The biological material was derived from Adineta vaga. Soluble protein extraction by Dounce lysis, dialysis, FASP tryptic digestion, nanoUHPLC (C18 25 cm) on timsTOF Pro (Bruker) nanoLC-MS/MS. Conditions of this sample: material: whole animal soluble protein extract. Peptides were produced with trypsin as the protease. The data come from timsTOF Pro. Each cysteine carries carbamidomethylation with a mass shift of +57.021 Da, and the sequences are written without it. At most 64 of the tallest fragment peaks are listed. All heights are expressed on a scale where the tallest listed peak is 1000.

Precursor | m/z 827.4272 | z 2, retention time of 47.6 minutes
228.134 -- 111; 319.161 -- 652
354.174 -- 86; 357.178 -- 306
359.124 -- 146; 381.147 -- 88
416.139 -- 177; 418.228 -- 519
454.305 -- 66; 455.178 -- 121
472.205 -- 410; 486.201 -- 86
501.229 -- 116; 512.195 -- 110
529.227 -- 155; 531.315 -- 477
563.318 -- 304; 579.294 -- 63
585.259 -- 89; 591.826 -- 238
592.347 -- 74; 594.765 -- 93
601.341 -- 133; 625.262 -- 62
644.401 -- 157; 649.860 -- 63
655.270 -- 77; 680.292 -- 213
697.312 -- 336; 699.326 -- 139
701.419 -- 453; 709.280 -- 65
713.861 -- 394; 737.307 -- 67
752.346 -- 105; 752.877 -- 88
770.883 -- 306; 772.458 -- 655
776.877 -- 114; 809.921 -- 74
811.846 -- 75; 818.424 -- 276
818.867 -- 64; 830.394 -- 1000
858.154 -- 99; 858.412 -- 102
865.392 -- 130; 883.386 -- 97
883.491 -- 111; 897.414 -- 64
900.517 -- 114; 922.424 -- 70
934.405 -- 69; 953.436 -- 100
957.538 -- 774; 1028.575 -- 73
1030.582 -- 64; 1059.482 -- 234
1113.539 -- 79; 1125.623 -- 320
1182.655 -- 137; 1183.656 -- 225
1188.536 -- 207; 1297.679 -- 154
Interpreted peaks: b2 (228.134), y3 (319.161), b3 (357.178), internal-NEDG (416.139), y4 (418.228), b4-NH3 (455.178), b4 (472.205), a5 (501.229), b5-NH3 (512.195), b5 (529.227), y5 (531.315), y12^2+ (563.318), y13^2+ (591.826), y6 (644.401), b7-NH3 (680.292), b7 (697.312), y7 (701.419), y15^2+ (713.861), b8-NH3 (737.307), y16^2+ (770.883), y8 (772.458), parent-H2O^2+ (818.424), y9-NH3 (883.491), y9 (900.517), b10 (953.436), y10 (957.538), y11 (1028.575), y12 (1125.623), y13 (1182.655), y14 (1297.679)
Top candidate: INEDGPAGQAGLLVGDK
ID confidence: 99%
Modifications: none; Molecular formula: C70H116N20O26; Bond coverage: 14 of 16; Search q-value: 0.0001; Observed mass: 1652.840 Da; Residues the ladder does not order: G15-K17